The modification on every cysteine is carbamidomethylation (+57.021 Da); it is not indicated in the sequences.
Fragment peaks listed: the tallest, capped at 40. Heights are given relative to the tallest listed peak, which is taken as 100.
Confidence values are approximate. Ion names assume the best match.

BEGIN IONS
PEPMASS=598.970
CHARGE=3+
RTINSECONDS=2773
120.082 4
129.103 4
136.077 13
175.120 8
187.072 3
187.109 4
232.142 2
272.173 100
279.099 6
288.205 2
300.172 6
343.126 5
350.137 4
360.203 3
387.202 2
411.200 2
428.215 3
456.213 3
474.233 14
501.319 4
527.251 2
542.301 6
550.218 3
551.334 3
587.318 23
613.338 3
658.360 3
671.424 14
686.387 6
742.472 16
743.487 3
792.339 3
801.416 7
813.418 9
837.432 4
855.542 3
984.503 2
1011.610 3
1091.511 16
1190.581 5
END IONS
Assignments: immonium F = 120.08, immonium Y = 136.08, y1 = 175.12, y2 = 272.17, internal YD = 279.10, b2-H2O = 300.17, internal AYD = 350.14, y3 = 387.20, y4 = 474.23, b4-H2O = 542.30, y5 = 587.32, b5-H2O = 613.34, y6 = 686.39, y7 = 801.42, b7-H2O = 813.42, b9-H2O = 1091.51, b10-H2O = 1190.58
Ranked matches:
1) (ac)-FKEIAEAYDVLSDPR 99%
Chemical formula: C81H123N19O27; Calculated mass: 1793.8836 Da; Cleavages seen: 7 of 14; Organism: Homo sapiens

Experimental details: Taxonomy: Homo sapiens. The enzyme used for digestion was trypsin. The data were collected using HCD fragmentation.